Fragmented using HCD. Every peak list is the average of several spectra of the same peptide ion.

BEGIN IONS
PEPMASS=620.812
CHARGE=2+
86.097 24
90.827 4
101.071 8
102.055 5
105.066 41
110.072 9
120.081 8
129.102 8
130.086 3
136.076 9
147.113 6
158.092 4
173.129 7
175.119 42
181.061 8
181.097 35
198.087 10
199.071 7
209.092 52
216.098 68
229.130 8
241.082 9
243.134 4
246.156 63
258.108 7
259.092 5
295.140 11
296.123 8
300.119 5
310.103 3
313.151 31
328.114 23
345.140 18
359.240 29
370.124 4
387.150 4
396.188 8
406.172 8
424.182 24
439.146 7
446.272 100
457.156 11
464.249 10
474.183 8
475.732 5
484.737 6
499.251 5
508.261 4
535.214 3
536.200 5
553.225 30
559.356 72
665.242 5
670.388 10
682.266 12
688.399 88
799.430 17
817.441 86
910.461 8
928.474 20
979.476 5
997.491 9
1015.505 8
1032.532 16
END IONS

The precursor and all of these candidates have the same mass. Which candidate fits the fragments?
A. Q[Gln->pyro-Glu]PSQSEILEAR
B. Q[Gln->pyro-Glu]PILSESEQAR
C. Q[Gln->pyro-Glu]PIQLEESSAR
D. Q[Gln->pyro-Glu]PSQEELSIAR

Chosen: D (Q[Gln->pyro-Glu]PSQEELSIAR).

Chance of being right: 99%
Fragment annotation:
immonium L/I 86.097
immonium Q 101.071
immonium E 102.055
y1-NH3 158.092
y1 175.119
a2 181.097
int. SQ-H2O 198.087
b2 209.092
int. SQ 216.098
y2-NH3 229.130
int. EE-H2O 241.082
int. EL 243.134
y2 246.156
int. QE 258.108
int. EE 259.092
int. PSQ-H2O 295.140
b3 296.123
int. PSQ 313.151
int. SQE 345.140
y3 359.240
int. QEE 387.150
a4 396.188
b4-H2O 406.172
b4 424.182
y4 446.272
y8-H2O++ 464.249
int. SQEE 474.183
y9-NH3++ 508.261
b5-H2O 535.214
b5-NH3 536.200
b5 553.225
y5 559.356
b6-NH3 665.242
y6-H2O 670.388
b6 682.266
y6 688.399
y7-H2O 799.430
y7 817.441
y8-NH3 928.474
y9-NH3 1015.505
y9 1032.532